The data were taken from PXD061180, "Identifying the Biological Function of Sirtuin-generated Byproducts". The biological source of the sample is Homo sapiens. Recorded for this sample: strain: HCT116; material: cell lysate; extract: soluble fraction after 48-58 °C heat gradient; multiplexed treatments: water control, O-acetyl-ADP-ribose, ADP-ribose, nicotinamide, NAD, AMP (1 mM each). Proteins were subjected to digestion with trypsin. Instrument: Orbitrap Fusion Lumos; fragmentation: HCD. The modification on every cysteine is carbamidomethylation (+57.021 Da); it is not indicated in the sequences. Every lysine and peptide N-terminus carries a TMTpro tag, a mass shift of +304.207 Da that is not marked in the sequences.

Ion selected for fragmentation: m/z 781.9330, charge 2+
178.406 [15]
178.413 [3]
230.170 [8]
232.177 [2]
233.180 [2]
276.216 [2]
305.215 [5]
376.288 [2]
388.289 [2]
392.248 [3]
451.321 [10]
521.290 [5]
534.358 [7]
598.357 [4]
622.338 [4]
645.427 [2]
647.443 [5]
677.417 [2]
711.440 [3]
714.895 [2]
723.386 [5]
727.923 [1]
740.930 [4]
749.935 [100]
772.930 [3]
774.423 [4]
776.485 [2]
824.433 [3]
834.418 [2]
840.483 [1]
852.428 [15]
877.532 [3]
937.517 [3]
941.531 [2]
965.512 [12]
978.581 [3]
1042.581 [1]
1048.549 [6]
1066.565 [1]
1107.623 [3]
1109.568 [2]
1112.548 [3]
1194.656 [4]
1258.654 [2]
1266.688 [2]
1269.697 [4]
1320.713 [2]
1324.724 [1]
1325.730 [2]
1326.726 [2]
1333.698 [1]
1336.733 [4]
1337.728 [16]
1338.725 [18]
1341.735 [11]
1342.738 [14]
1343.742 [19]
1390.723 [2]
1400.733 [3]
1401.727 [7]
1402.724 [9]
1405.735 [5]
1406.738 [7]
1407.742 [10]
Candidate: SETTELM[+15.9949]K (firm, 99%)
Modified residues: oxidation on M7; Chemical formula: C54[13C]14H117N11[15N]4O23S; Monoisotopic mass: 1561.8519 Da; Protein: Pleckstrin homology-like domain family B member 2 (PHLDB2, Q86SQ0); Residues: 635-642; Taxon: Homo sapiens; Precursor neutral mass: 1561.851 Da
Annotation:
749.935 precursor-CH4SO++
852.428 b5
965.512 b6
451.321 y1
534.358 y2-CH4SO
1048.549 b7-CH4SO
647.443 y3-CH4SO
305.215 cleaved tag
521.290 b2
723.386 b4
622.338 b3
598.357 y2
1112.548 b7
978.581 y6-CH4SO
937.517 a6
392.248 b1
877.532 y5-CH4SO
824.433 a5
1107.623 y7-CH4SO
711.440 y3
772.930 precursor-H2O++
776.485 y4-CH4SO
834.418 b5-H2O
941.531 y5
1042.581 y6
840.483 y4